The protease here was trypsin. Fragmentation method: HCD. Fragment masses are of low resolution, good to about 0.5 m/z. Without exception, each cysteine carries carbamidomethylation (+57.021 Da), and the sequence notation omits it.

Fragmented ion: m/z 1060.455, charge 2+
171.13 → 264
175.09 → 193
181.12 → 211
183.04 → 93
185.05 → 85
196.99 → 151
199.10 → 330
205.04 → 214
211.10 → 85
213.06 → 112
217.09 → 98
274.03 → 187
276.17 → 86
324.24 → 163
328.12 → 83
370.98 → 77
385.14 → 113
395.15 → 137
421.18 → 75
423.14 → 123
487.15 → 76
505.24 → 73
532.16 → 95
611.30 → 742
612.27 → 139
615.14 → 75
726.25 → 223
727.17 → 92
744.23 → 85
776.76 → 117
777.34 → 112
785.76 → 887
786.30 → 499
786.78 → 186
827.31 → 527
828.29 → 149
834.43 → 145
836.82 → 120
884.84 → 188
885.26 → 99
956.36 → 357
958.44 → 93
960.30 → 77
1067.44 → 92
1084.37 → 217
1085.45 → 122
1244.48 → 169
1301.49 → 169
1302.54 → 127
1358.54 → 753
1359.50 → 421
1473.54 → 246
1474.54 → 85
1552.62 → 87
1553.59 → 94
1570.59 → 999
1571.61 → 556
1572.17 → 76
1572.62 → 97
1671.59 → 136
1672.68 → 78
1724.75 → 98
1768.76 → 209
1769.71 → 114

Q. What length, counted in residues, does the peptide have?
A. A total of 19 residues.

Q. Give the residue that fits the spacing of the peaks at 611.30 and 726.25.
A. Gap of 114.95 observed, consistent with residue mass 115.03 for aspartate (D).

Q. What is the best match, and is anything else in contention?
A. FGFPTPDGGCQETDSTFTR (99%)

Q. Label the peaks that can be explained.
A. y1 at 175.09, b2 at 205.04, y2 at 276.17, a3 at 324.24, a4 at 421.18, y3 at 423.14, b5-H2O at 532.16, y5 at 611.30, y5 M+1 at 612.27, y6 at 726.25, y6 M+1 at 727.17, b7-H2O at 744.23, y14-H2O²⁺ at 776.76, y14²⁺ at 785.76, y7 at 827.31, y7 M+1 at 828.29, y15²⁺ at 836.82, y16²⁺ at 884.84, y8 at 956.36, y17²⁺ at 958.44, y9-NH3 at 1067.44, y9 at 1084.37, y9 M+1 at 1085.45, y10 at 1244.48, y11 at 1301.49, y11 M+1 at 1302.54, y12 at 1358.54, y12 M+1 at 1359.50, y13 at 1473.54, y13 M+1 at 1474.54, y14-H2O at 1552.62, y14-NH3 at 1553.59, y14 at 1570.59, y14 M+1 at 1571.61, y15 at 1671.59, y15 M+1 at 1672.68, y16 at 1768.76, y16 M+1 at 1769.71